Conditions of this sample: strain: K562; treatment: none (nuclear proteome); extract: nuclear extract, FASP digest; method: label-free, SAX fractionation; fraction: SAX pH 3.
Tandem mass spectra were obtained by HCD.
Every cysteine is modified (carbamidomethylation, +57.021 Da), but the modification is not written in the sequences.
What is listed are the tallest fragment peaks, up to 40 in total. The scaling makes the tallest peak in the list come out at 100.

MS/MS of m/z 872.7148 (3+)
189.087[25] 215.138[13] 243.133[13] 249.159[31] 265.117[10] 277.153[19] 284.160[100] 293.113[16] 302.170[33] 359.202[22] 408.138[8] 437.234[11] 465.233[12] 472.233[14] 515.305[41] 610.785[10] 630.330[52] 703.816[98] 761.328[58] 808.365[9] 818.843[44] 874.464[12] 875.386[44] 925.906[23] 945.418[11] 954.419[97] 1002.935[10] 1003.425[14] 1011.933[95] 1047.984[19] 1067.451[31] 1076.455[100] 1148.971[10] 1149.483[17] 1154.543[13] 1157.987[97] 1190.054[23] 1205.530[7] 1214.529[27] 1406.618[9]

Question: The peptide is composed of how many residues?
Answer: It has 23 residues.

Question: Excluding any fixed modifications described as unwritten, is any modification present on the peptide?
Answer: The answer is no.

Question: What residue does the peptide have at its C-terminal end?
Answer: Arginine, i.e. R.

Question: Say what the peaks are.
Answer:
- y3+ +PSR, 359.202
- y4+ +R, 515.305
- y5+ +D, 630.330
- y8++ +PTD, 472.233
- y10++ +YN, 610.785
- y12+ +GE, 1406.618
- y12++, 703.816
- y13++ +D, 761.328
- y14++ +D, 818.843
- y15++ +L, 875.386
- y16++ +T, 925.906
- y17++ +G, 954.419
- y18++ +D, 1011.933
- y19++ +E, 1076.455
- y20++ +Y, 1157.987
- y21++ +L, 1214.529
- b2+ +ST, 189.087
- b3+ +L, 302.170
- b4+ +Y, 465.233
- y17-H2O++, 945.418
- y18-H2O++, 1002.935
- y18-NH3++, 1003.425
- y19-H2O++, 1067.451
- y20-H2O++, 1148.971
- y20-NH3++, 1149.483
- y21-H2O++, 1205.530
- b3-H2O+, 284.160
- internal TL, 215.138
- internal LY-CO, 249.159
- internal YE-CO, 265.117
- internal LY, 277.153
- internal YE, 293.113
- internal YED, 408.138

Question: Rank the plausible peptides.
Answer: STLYEDGTLDDGEYNPTDDRPSR
Match probability: 99%

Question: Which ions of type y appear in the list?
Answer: y3, y4, y5, y8, y10, y12, y13, y14, y15, y16, y17, y18, y19, y20 and y21.